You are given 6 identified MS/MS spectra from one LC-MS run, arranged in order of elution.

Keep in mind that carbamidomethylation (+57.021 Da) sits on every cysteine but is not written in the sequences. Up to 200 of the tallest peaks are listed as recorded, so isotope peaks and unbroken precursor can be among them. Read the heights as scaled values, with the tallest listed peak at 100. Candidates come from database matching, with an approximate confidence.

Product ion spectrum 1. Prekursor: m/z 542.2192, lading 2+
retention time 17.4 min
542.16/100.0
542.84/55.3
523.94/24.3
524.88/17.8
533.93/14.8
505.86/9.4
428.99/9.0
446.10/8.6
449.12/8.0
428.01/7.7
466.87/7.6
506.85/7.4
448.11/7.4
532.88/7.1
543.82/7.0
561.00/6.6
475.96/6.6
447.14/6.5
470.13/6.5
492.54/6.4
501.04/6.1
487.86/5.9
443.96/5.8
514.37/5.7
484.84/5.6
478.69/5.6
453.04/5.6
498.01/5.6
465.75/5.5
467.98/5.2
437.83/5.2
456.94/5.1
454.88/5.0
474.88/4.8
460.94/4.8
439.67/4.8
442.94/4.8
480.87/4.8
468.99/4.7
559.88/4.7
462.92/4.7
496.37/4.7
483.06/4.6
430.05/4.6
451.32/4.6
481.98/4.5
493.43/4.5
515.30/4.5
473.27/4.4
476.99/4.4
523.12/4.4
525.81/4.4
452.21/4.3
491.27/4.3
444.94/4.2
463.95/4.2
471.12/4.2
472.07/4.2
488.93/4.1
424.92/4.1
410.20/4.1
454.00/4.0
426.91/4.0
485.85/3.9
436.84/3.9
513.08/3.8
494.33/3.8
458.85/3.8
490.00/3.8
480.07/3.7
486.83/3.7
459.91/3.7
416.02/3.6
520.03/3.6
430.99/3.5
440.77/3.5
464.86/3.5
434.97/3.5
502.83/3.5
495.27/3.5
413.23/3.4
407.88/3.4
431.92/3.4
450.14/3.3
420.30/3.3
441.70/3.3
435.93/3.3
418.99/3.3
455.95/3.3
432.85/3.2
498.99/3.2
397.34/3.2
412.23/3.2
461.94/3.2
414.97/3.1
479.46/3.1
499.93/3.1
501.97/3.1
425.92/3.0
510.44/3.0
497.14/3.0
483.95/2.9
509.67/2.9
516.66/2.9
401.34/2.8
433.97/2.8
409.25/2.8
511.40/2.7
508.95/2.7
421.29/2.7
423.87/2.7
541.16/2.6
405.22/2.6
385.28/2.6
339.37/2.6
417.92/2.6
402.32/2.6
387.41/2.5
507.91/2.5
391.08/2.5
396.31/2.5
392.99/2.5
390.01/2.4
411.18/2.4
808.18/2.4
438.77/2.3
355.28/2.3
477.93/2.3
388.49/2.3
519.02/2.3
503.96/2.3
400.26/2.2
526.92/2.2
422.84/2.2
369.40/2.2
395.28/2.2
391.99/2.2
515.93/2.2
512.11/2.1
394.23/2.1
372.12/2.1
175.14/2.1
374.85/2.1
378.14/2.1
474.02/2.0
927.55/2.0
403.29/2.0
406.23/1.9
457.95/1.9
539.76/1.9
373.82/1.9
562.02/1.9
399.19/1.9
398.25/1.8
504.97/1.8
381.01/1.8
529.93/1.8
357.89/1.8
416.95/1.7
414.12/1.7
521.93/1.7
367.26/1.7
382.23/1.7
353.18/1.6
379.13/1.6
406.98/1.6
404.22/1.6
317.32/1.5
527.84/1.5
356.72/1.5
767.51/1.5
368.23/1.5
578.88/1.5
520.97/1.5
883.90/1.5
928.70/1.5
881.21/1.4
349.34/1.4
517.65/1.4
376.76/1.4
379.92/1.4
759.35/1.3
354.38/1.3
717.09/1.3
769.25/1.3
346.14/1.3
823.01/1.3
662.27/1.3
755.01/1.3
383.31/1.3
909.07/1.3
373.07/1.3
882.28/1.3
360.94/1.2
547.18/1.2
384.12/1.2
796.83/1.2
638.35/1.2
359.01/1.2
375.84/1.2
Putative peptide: RCEDSCTR
Chance of being right: 85%
Observed mass: 1082.424 Da
Fragment ions: y1+ = 175.14, y4+ = 523.12, y5+ = 638.35, b3+ = 446.10, b6+ = 808.18

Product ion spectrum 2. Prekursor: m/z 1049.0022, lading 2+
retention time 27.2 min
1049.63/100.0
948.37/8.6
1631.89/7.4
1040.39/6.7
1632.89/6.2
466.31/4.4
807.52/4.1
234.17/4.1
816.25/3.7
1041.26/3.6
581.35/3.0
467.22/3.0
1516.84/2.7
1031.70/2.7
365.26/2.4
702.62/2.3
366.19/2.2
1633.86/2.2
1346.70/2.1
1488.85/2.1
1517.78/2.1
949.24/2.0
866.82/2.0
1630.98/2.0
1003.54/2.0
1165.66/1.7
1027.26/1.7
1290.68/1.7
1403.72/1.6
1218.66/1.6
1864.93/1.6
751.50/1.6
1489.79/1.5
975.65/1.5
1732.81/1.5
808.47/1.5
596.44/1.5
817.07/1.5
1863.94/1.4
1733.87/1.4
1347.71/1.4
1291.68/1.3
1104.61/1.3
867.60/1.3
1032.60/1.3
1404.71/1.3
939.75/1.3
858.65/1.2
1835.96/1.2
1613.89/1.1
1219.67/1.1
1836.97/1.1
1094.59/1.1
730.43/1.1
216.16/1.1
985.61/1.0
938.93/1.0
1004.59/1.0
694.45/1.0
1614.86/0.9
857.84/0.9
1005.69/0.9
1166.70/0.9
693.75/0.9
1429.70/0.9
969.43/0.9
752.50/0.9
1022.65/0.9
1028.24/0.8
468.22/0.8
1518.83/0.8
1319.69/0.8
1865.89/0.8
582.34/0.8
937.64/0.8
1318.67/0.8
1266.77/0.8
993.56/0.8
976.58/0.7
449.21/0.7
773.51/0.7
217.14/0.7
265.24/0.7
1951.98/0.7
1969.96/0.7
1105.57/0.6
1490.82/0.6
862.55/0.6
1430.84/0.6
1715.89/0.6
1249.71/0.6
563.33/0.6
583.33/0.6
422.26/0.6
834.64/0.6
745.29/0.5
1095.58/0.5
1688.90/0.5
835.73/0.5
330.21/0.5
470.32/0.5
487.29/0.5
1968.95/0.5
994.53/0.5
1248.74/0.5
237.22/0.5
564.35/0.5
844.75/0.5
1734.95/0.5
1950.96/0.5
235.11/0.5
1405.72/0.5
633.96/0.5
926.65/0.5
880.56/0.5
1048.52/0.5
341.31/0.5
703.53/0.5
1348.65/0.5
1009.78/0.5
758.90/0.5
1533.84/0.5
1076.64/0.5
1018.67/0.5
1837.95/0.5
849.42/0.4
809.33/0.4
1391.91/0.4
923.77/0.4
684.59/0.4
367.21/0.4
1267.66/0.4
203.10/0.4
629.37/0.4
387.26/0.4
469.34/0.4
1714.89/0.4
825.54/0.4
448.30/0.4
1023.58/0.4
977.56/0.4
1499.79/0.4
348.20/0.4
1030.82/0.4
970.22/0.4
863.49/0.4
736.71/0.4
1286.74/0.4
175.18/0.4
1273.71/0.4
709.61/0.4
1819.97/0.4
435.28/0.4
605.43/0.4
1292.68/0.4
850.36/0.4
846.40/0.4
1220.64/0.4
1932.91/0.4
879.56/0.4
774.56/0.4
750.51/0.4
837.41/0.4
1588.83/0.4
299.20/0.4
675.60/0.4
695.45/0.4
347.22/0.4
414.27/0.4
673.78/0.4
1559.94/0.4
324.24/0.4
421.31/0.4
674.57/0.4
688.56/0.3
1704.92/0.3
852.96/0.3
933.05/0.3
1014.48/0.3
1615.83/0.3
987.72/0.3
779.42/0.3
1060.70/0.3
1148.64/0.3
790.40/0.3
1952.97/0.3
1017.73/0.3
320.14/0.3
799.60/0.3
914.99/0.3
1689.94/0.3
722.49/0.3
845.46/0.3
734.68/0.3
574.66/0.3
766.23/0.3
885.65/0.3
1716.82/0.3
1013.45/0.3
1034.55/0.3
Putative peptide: SDYTPSRPVTNQGIDTMSK
Chance of being right: 99%
Observed mass: 2095.990 Da
Fragment ions: y2+ = 234.17, y3+ = 365.26, y4+ = 466.31, y5+ = 581.35, y6+ = 694.45, y7+ = 751.50, y8+ = 879.56, y9+ = 993.56, y10+ = 1094.59, y12+ = 1290.68, y14+ = 1533.84, y15+ = 1630.98, y15++ = 816.25, y17++ = 948.37, b2+ = 203.10, b3+ = 366.19, b7+ = 807.52, b9+ = 1003.54, b10+ = 1104.61, b11+ = 1218.66, b12+ = 1346.70, b13+ = 1403.72, b13++ = 702.62, b14+ = 1516.84, b15+ = 1631.89, b16+ = 1732.81, b17+ = 1863.94, b18+ = 1950.96, y2-H2O+ = 216.16, y3-H2O+ = 347.22, y4-H2O+ = 448.30, y5-H2O+ = 563.33, y8-NH3+ = 862.55, y12-NH3+ = 1273.71, b4-H2O+ = 449.21, b7-NH3+ = 790.40, b9-H2O+ = 985.61, b14-NH3+ = 1499.79, b16-NH3+ = 1715.89, b18-H2O+ = 1932.91, a2+ = 175.18, a7+ = 779.42, a12+ = 1318.67, a14+ = 1488.85, a16+ = 1704.92, a17+ = 1835.96, precursor-H2O++ = 1040.39, b3+ isotope = 367.21, y5+ isotope = 582.34, y6+ isotope = 695.45, y7+ isotope = 752.50, b7+ isotope = 808.47, y8-NH3+ isotope = 863.49, y9+ isotope = 994.53, b9+ isotope = 1004.59, y10+ isotope = 1095.58, b10+ isotope = 1105.57, b11+ isotope = 1219.67, y12+ isotope = 1291.68, b12+ isotope = 1347.71, b13+ isotope = 1404.71, b14+ isotope = 1517.78, b15+ isotope = 1632.89, b16-NH3+ isotope = 1716.82, b16+ isotope = 1733.87, b17+ isotope = 1864.93, b18+ isotope = 1951.98

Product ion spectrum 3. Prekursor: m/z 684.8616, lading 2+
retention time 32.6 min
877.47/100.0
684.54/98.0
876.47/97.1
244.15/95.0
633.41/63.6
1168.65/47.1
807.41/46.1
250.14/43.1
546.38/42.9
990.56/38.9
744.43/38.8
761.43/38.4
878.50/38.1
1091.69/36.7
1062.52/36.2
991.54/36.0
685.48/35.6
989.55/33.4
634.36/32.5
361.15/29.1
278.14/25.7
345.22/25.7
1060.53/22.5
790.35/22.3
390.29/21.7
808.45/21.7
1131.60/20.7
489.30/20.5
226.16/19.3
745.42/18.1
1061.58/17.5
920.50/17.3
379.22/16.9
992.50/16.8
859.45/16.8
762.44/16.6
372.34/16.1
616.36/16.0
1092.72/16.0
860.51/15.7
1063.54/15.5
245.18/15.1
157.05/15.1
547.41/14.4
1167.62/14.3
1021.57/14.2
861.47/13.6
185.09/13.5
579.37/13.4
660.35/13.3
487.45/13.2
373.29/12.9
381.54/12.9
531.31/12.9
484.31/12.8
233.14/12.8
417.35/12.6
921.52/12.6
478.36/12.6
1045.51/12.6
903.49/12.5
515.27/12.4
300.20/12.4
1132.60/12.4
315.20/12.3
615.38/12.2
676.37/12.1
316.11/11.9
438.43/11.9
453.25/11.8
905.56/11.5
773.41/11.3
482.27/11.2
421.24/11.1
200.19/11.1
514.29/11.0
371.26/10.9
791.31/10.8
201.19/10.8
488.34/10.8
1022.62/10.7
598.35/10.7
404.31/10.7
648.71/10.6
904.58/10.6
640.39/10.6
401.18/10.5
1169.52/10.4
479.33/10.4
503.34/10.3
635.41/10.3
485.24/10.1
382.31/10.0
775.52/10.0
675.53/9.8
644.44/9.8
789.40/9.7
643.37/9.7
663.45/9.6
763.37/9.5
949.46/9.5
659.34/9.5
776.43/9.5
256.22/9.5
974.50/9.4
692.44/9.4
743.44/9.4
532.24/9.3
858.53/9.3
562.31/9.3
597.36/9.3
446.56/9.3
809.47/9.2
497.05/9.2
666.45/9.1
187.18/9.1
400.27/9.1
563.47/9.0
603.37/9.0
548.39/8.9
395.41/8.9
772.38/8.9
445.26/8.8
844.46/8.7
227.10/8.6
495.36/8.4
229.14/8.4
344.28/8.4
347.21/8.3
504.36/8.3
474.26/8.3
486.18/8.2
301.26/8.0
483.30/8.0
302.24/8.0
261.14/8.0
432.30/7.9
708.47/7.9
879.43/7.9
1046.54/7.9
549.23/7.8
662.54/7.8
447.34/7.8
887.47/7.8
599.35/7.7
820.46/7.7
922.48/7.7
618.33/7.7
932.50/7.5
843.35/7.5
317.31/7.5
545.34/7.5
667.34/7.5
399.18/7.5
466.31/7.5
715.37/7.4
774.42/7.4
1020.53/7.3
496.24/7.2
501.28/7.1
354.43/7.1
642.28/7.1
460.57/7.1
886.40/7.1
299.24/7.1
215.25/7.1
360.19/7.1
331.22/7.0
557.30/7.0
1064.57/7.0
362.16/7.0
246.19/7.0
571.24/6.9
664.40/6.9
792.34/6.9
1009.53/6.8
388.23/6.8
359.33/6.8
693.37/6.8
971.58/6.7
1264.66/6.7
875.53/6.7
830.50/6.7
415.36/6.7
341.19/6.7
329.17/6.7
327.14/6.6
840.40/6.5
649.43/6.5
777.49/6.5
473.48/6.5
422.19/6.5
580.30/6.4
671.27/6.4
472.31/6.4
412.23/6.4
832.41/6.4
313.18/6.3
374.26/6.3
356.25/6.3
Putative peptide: NYTLGQITYAPK
Chance of being right: 99%
Observed mass: 1367.709 Da
Fragment ions: y2+ = 244.15, y3+ = 315.20, y4+ = 478.36, y5+ = 579.37, y6+ = 692.44, y7+ = 820.46, y8+ = 877.47, y9+ = 990.56, y10+ = 1091.69, y10++ = 546.38, b2+ = 278.14, b3+ = 379.22, b7+ = 790.35, y2-H2O+ = 226.16, y5-NH3+ = 562.31, y8-H2O+ = 859.45, b2-NH3+ = 261.14, b3-H2O+ = 361.15, b4-H2O+ = 474.26, b5-H2O+ = 531.31, b6-H2O+ = 659.34, b7-H2O+ = 772.38, b7-NH3+ = 773.41, a2+ = 250.14, y5+ isotope = 580.30, b7-NH3+ isotope = 774.42, b7+ isotope = 791.31, y8+ isotope = 878.50, y10+ isotope = 1092.72

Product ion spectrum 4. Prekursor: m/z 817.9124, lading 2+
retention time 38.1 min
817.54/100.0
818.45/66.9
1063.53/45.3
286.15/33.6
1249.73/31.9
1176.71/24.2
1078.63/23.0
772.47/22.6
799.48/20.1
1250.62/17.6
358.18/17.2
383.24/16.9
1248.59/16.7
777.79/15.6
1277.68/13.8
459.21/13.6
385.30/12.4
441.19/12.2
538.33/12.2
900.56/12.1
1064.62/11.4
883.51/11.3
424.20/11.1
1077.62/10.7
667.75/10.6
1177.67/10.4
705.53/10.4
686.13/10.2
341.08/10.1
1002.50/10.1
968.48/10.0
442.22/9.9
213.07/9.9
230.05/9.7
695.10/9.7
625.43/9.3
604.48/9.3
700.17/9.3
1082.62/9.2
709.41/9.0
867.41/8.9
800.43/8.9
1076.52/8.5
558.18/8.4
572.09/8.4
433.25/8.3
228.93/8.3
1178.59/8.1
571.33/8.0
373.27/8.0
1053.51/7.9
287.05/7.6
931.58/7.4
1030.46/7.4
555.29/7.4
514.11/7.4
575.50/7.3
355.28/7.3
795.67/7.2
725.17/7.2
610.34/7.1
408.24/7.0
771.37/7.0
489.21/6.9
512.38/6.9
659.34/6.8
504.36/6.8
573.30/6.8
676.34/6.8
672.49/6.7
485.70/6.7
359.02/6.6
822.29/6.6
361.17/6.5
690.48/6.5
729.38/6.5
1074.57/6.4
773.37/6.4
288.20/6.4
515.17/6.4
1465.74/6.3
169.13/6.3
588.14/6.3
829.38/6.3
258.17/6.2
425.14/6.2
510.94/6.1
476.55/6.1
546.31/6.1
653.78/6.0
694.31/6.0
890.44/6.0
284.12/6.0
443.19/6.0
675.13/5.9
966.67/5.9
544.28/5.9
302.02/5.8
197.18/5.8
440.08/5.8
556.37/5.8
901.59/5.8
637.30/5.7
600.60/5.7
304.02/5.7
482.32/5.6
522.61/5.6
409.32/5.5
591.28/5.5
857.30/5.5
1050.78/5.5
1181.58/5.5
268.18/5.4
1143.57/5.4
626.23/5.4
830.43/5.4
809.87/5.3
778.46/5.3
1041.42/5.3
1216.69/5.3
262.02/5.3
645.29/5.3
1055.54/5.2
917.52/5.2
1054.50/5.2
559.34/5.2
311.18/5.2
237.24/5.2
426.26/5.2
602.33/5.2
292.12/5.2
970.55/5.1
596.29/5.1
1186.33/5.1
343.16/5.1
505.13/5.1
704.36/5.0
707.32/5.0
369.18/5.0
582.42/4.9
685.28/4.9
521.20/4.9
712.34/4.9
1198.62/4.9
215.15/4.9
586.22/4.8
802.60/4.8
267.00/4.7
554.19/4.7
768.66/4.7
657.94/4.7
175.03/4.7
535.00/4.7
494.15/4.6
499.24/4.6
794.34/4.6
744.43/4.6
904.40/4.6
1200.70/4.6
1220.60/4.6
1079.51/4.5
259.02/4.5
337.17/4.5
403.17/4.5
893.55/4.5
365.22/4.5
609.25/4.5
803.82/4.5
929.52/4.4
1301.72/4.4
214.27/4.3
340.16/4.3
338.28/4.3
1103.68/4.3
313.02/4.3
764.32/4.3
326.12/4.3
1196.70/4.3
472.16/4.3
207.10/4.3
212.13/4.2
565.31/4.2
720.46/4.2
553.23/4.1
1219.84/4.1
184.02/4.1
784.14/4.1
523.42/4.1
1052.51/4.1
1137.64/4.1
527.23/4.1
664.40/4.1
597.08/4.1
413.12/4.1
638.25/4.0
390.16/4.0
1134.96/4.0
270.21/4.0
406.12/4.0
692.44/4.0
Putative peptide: DNQTLYQFIEHVK
Chance of being right: 99%
Observed mass: 1633.810 Da
Fragment ions: y3+ = 383.24, y4+ = 512.38, y5+ = 625.43, y6+ = 772.47, y7+ = 900.56, y8+ = 1063.53, y9+ = 1176.71, y10+ = 1277.68, b2+ = 230.05, b3+ = 358.18, b4+ = 459.21, y3-H2O+ = 365.22, b2-H2O+ = 212.13, b2-NH3+ = 213.07, b3-H2O+ = 340.16, b4-H2O+ = 441.19, b5-NH3+ = 555.29, a5+ = 544.28, y6+ isotope = 773.37, y7+ isotope = 901.59, y8+ isotope = 1064.62, y9+ isotope = 1177.67

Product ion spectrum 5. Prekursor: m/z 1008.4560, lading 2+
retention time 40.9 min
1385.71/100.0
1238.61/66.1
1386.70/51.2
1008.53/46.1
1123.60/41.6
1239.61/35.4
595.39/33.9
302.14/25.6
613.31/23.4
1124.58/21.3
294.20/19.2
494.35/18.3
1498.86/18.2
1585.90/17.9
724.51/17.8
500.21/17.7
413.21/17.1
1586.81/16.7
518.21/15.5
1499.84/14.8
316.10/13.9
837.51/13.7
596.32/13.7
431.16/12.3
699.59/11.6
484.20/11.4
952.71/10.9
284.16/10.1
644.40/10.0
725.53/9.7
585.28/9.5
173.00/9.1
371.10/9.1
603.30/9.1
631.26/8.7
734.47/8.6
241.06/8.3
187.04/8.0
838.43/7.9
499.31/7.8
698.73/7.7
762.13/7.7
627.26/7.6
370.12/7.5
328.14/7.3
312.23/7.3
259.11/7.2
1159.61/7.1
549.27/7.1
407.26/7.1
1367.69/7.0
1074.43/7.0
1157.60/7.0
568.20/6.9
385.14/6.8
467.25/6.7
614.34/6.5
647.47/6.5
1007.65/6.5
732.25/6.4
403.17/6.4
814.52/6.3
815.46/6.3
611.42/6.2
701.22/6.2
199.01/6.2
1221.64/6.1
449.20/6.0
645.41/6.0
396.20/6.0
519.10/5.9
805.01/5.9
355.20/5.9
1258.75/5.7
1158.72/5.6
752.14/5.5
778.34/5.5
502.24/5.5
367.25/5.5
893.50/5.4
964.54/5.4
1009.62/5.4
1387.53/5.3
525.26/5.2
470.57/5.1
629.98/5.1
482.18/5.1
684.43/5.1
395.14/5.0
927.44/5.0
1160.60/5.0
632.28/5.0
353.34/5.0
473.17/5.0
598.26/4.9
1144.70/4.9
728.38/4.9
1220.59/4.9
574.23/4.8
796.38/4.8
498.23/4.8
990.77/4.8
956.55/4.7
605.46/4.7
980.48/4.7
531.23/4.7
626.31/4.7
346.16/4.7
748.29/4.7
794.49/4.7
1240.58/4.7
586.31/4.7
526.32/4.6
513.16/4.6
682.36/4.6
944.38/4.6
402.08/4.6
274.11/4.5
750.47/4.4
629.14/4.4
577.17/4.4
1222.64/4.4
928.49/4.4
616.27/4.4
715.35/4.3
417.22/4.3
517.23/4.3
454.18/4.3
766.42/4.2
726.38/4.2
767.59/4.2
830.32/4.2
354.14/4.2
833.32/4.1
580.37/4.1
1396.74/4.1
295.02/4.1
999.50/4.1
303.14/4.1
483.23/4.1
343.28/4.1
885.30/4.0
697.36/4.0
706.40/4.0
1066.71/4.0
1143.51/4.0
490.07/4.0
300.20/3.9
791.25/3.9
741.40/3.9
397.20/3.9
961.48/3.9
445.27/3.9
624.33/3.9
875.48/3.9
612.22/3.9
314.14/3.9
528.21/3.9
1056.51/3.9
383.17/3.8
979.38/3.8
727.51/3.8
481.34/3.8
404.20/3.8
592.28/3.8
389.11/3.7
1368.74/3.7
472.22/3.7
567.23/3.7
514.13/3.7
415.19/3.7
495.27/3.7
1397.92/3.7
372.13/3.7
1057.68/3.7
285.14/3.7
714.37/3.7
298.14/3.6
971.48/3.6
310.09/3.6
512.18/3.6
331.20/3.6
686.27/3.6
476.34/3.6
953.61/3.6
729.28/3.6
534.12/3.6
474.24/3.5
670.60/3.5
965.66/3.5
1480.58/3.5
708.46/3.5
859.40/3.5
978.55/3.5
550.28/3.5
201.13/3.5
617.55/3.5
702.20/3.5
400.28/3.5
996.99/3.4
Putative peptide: DGEESLFDGNDLETSIFK
Chance of being right: 99%
Observed mass: 2014.897 Da
Fragment ions: y2+ = 294.20, y3+ = 407.26, y4+ = 494.35, y5+ = 595.39, y6+ = 724.51, y7+ = 837.51, y8+ = 952.71, y10+ = 1123.60, y11+ = 1238.61, y12+ = 1385.71, y13+ = 1498.86, y14+ = 1585.90, b2+ = 173.00, b3+ = 302.14, b4+ = 431.16, b5+ = 518.21, b6+ = 631.26, b7+ = 778.34, y4-H2O+ = 476.34, y6-H2O+ = 706.40, y11-H2O+ = 1220.59, y11-NH3+ = 1221.64, y12-H2O+ = 1367.69, b3-H2O+ = 284.16, b4-H2O+ = 413.21, b5-H2O+ = 500.21, b6-H2O+ = 613.31, b8-H2O+ = 875.48, a3+ = 274.11, a4+ = 403.17, a6+ = 603.30, y4+ isotope = 495.27, b5+ isotope = 519.10, y5+ isotope = 596.32, b6-H2O+ isotope = 614.34, y6+ isotope = 725.53, y7+ isotope = 838.43, y8+ isotope = 953.61, y10+ isotope = 1124.58, y11-NH3+ isotope = 1222.64, y11+ isotope = 1239.61, y12+ isotope = 1386.70, y13+ isotope = 1499.84, y14+ isotope = 1586.81

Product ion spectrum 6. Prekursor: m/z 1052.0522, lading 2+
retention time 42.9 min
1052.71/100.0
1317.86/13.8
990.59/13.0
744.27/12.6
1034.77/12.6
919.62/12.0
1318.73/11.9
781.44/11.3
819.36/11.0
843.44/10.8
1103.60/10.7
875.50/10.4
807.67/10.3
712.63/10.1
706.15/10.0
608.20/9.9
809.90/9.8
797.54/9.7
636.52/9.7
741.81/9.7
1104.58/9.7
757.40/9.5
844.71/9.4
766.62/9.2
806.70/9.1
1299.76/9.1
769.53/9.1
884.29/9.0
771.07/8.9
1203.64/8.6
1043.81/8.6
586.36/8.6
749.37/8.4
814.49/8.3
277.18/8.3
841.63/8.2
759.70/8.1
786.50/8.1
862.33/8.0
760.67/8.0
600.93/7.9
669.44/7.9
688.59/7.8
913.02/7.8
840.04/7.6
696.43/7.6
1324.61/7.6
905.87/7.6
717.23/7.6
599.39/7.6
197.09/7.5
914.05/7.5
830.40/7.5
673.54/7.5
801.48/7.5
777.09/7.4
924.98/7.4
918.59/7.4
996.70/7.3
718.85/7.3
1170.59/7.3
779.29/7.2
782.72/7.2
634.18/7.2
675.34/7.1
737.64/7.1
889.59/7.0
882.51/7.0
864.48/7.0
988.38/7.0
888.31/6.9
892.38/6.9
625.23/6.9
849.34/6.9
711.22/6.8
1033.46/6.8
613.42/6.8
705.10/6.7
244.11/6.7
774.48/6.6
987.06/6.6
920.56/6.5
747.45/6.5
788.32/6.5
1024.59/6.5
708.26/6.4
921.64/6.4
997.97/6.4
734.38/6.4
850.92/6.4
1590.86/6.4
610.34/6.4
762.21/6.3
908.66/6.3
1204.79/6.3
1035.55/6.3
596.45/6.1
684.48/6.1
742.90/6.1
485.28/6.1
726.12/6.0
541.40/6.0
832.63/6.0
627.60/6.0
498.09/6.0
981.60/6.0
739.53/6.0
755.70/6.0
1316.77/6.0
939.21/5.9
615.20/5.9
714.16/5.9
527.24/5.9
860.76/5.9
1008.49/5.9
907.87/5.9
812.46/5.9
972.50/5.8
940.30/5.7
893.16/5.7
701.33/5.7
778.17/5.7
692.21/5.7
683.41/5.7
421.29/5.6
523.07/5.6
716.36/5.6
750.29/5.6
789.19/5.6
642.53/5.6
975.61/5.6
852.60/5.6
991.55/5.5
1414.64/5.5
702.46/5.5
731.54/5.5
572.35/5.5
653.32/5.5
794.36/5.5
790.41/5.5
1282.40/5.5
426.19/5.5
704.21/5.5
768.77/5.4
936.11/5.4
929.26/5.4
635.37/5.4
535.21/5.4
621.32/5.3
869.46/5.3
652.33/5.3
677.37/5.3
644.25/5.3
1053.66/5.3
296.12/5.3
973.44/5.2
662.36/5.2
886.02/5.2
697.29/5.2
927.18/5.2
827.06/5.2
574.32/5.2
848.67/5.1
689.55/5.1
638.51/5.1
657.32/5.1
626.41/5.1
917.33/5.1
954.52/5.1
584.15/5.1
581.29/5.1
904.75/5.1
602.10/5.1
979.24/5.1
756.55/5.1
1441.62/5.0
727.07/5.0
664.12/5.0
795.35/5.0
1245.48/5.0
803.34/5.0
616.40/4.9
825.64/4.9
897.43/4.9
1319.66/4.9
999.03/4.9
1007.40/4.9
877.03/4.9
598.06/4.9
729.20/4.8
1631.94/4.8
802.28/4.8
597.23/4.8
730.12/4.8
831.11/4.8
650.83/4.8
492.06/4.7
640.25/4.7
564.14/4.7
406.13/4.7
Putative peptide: NVEEGGSLTILATALVDTGSR
Chance of being right: 90%
Observed mass: 2102.090 Da
Fragment ions: y5+ = 535.21, y7+ = 747.45, y9+ = 919.62, y10+ = 990.59, y11+ = 1103.60, y13+ = 1317.86, y17+ = 1631.94, b6+ = 586.36, b8+ = 786.50, y9+ isotope = 920.56, y10+ isotope = 991.55, y13+ isotope = 1318.73

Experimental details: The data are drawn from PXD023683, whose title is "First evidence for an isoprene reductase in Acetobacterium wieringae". The sample: organism: enrichment culture (Acetobacterium wieringae and Comamonas sp.); material: cells; medium: H2/bicarbonate minimal medium; treatment: isoprene; time: 10 days. Digestion of the proteins employed trypsin. Mass spectrometer Orbitrap Fusion Lumos, fragmentation HCD. Fragments were measured at unit resolution, so match them within 0.5 m/z.